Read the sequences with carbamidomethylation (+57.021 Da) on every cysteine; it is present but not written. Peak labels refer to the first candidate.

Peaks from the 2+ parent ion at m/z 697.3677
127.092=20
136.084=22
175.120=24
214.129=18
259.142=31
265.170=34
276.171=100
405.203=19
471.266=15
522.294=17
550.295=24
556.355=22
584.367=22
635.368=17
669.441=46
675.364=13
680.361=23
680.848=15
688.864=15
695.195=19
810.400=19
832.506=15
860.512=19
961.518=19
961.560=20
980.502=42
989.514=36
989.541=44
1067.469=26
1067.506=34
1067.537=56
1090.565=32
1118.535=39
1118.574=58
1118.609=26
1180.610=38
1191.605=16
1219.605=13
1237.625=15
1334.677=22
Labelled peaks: y1 at 175.12 | b2 at 214.13 | y2-NH3 at 259.14 | y2 at 276.17 | y3 at 405.20 | precursor-NH3++ at 688.86 | b8 at 989.51 | a9 at 1090.57 | b9 at 1118.57 | y9 at 1180.61 | b10 at 1219.61 | y10 at 1237.63
Assignment: RGWSIFELETR (90%)
Modified residues: none; Molecular formula: C63H96N18O18; Intensity explained: 36%; Bonds covered: 5 of 10; From protein: Interleukin-1 receptor accessory protein-like 1 (IL1RAPL1, Q9NZN1); Residues: 485-495

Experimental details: The biological material was derived from Homo sapiens. Deep one-shot shotgun proteome profiling of a human induced pluripotent stem cell line using a two-meter monolithic silica C18 capillary column without prefractionation. Measurements were done in triplicate to build a customized protein database; there are no experimental groups. Experimental condition: strain: induced pluripotent stem cell line 606A1, passage 46; material: cell lysate. The protease here was trypsin. Run on TripleTOF 5600.